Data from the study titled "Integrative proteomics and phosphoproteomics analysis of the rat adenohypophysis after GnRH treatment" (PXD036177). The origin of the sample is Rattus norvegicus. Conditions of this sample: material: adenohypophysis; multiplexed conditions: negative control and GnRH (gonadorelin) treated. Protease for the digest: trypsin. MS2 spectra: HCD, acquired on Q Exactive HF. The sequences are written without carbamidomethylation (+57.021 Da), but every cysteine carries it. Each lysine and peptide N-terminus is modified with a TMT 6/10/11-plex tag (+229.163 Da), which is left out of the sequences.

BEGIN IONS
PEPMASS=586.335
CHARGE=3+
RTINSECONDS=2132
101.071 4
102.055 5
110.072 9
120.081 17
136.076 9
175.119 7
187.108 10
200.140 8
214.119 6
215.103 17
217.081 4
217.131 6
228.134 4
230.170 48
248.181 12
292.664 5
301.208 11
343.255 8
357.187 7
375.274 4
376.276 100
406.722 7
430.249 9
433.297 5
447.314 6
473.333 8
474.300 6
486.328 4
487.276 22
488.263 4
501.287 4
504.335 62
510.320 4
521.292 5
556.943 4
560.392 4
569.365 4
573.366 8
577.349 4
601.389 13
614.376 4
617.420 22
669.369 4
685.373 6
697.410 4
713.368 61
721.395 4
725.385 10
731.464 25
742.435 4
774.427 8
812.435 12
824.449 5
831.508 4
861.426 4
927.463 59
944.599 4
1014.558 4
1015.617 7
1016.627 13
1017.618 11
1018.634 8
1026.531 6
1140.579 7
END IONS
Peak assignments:
| m/z | ion |
|---|---|
| 376.276 | y1 +K |
| 504.335 | y2 +Q |
| 617.420 | y3 +L |
| 731.464 | y4 +N |
| 301.208 | b1 +A |
| 430.249 | b2 +E |
| 487.276 | b3 +G |
| 713.368 | b5 +PE |
| 812.435 | b6 +V |
| 927.463 | b7 +D |
| 1026.531 | b8 +V |
| 1140.579 | b9 +N |
| 685.373 | a5 |
| 187.108 | VD-CO internal |
| 200.140 | NL-CO internal |
| 214.119 | VN internal |
| 215.103 | VD internal |
| 228.134 | NL internal |
| 101.071 | imm Q |
| 102.055 | imm E |
| 230.170 | whole tag |
Assignment: AEGPEVDVNLQK, probability 99%
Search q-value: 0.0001